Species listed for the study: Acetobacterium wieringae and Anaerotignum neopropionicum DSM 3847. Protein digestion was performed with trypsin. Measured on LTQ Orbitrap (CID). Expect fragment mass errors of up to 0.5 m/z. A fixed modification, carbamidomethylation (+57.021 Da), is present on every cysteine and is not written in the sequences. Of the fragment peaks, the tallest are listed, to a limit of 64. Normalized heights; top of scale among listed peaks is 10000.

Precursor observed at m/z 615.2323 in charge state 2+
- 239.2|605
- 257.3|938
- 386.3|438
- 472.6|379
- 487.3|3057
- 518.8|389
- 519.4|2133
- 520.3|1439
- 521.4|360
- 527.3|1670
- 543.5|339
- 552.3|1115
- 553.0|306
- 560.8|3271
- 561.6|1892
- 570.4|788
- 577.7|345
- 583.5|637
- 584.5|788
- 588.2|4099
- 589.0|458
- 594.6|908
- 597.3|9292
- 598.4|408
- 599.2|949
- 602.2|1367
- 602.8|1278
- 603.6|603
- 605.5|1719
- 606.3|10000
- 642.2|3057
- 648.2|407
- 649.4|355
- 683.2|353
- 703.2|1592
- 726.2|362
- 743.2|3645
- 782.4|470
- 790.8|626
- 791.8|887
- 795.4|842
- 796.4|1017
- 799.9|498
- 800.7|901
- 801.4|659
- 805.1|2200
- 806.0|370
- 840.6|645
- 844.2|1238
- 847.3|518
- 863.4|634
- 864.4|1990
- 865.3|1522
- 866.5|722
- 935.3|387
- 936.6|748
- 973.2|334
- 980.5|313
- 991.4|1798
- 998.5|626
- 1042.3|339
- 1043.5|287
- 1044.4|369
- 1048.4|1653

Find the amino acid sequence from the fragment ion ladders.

Charge 2+ and m/z 615.2323 put the neutral mass of the precursor at 1228.450 Da.

y ladder as read from the C-terminus, with water plus a proton (19.018) as the base:
y2 239.2: +220.2 = a mass that would fit G + Y
y4 527.3: +288.1 = a mass that would fit C(+57.02) + K/Q
y5 642.2: +114.9 = D
y6 743.2: +101.0 = T
y7 844.2: +101.0 = T
y9 998.5: +154.3 = a mass that would fit G + P
Delta mass, final y ion to intact peptide (MH+): 231.0 = a mass that would fit A + C(+57.02)

Here is the b series, read from the N-terminus and starting from a proton (1.007):
b ion 386.3: +385.3 = residues not identified by this step
b ion 487.3: +101.0 = T
b ion 588.2: +100.9 = T
b ion 703.2: +115.0 = D
b ion 863.4: +160.2 = C(+57.02)
b ion 991.4: +128.0 = K/Q
b ion 1048.4: +57.0 = G
Last b ion to whole peptide (MH+, less water): 163.0 = Y

From these steps alone: {231.0}{154.3}TTDC(K/Q)GY.

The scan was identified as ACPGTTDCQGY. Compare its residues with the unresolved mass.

- AC(+57.02): calculated 231.068, observed 231.0
- PG: calculated 154.074, observed 154.3
Peptide mass: 1228.449 Da (calculated).

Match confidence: very high, 99%
Peak labels:
239.2,y2
527.3,y4
642.2,y5
743.2,y6
844.2,y7
998.5,y9
386.3,b4
487.3,b5
588.2,b6
703.2,b7
863.4,b8
991.4,b9
1048.4,b10
726.2,y6-NH3
973.2,b9-H2O
606.3,p-H2O^2+
589.0,b6 13C